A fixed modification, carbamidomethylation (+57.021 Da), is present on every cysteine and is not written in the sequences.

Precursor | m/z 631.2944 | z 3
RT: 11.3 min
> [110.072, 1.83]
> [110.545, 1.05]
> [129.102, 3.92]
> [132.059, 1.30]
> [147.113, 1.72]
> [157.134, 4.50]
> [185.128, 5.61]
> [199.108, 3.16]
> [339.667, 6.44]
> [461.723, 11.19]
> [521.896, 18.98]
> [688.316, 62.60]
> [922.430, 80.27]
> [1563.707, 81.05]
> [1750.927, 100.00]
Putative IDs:
1) LAGSPEGETQPHPNAACR 60%
2) something unlisted 40%
Fragment annotation: 688.316 -> y6; 922.430 -> y8 +PH; 461.723 -> y8^2; 1563.707 -> y14; 185.128 -> b2 +LA; 157.134 -> a2; 110.072 -> H immonium

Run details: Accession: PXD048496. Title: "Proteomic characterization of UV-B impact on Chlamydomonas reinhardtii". This one is from Chlamydomonas reinhardtii. Conditions of this sample: material: cells, membrane-enriched pellet; treatment: UV-B; time: 16 h; medium: High Salt Medium. The protease used was trypsin. Acquisition was done on Q Exactive HF.